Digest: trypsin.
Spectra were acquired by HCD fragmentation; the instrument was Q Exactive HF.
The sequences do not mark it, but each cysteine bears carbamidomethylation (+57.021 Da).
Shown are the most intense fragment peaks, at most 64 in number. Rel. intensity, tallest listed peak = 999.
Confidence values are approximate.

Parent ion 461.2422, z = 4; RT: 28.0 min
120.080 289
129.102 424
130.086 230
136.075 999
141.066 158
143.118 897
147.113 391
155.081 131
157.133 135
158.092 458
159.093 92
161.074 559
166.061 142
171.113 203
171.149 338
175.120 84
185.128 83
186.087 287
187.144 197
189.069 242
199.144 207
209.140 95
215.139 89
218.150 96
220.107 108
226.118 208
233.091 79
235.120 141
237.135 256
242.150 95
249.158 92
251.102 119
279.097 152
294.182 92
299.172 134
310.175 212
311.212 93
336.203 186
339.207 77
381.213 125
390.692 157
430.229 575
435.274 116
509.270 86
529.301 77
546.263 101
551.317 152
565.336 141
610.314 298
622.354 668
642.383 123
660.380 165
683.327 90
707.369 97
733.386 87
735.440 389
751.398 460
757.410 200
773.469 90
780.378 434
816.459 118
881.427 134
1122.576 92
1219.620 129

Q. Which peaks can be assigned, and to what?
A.
* 120.080 = imm F
* 129.102 = y(1)-H2O
* 130.086 = y(1)-NH3
* 147.113 = y(1)
* 161.074 = a(2)
* 189.069 = b(2)
* 226.118 = internal PGA
* 242.150 = internal GAI
* 294.182 = y(2)
* 336.203 = internal VVH
* 390.692 = y(6)++
* 435.274 = internal VVVH
* 546.263 = y(4)
* 610.314 = y(11)++
* 683.327 = y(5)
* 780.378 = y(6)
* 881.427 = y(7)
* 1122.576 = y(10)
* 1219.620 = y(11)

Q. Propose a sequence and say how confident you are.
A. GMVVVHPGAITPHDHFK 99%

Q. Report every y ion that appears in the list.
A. y1, y2, y4, y5, y6, y7, y10 and y11.